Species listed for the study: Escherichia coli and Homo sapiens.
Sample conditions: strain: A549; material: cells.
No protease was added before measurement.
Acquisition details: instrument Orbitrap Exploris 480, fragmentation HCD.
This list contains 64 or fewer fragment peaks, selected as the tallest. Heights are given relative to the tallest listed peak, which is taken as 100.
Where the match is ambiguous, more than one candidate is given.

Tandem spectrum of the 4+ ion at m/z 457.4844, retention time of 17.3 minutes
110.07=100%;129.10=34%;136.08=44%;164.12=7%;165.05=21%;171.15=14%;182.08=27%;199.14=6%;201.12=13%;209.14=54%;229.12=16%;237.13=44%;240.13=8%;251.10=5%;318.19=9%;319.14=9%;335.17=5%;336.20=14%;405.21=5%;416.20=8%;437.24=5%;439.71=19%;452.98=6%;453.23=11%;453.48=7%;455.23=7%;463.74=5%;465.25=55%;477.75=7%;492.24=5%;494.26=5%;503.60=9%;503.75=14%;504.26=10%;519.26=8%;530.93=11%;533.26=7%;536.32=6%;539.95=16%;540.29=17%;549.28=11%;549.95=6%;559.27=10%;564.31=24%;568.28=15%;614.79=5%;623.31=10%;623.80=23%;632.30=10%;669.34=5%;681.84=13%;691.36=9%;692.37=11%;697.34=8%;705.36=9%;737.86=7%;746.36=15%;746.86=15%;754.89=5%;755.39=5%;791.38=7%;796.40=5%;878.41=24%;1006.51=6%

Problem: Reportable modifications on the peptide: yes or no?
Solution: The answer is no.

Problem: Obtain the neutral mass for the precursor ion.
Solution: The calculation (m/z − 1.00728) × 4 returns 1825.908 Da.

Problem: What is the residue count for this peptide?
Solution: It contains 16 residues.

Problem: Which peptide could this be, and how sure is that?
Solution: HVVEVQEKSSGRTAHY [0.99]

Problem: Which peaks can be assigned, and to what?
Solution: 182.08 y1, 319.14 y2, 791.38 y7, 878.41 y8, 439.71 y8^2+, 1006.51 y9, 503.75 y9^2+, 568.28 y10^2+, 632.30 y11^2+, 681.84 y12^2+, 746.36 y13^2+, 530.93 y14^3+, 237.13 b2, 336.20 b3, 465.25 b4, 564.31 b5, 692.37 b6, 754.89 b14^2+, 503.60 b14^3+, 549.28 b15^3+, 559.27 y10-18^2+, 623.31 y11-18^2+, 623.80 y11-17^2+, 318.19 b3-18, 209.14 a2, 536.32 a5, 452.98 prec-18^4+, 453.23 prec-17^4+, 171.15 int. VV-28, 199.14 int. VV, 201.12 int. VE-28, 229.12 int. VE, 110.07 imm H, 136.08 imm Y, 453.48 prec-17^4+ iso1, 746.86 y13^2+ iso1, 755.39 b14^2+ iso1